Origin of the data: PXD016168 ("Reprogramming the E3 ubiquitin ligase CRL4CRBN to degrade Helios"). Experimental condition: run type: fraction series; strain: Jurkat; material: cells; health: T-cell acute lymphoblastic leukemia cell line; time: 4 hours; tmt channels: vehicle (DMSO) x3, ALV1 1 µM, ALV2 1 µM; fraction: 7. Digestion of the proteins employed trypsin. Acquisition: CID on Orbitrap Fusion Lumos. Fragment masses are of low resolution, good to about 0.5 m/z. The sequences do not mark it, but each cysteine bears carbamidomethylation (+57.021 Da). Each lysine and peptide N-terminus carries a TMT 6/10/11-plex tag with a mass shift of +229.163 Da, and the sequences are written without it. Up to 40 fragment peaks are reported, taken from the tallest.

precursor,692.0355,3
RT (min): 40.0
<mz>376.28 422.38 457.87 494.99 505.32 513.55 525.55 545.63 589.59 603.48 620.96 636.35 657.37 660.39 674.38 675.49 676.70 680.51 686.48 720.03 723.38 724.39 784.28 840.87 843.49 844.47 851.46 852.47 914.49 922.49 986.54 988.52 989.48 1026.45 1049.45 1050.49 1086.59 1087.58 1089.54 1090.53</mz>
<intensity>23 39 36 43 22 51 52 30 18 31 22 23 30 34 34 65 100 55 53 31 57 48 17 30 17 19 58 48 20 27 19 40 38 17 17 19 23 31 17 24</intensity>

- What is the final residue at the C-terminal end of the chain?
  R, that is, arginine.

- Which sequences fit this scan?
  1. SASLSPAAATHQSQIYGR (prob. 0.99)

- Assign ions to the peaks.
  494.99 → y(8)^2
545.63 → y(9)^2
636.35 → y(5)
657.37 → b(5)-H2O
675.49 → b(5)
676.70 → b(12)^2
720.03 → b(13)^2
723.38 → y(6)
784.28 → b(14)^2
840.87 → b(15)^2
843.49 → b(7)
851.46 → y(7)
914.49 → b(8)
988.52 → y(8)
1086.59 → b(10)
1089.54 → y(9)

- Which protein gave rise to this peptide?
  Histone acetyltransferase KAT6B (KAT6B, Q8WYB5), residues 1929 to 1946.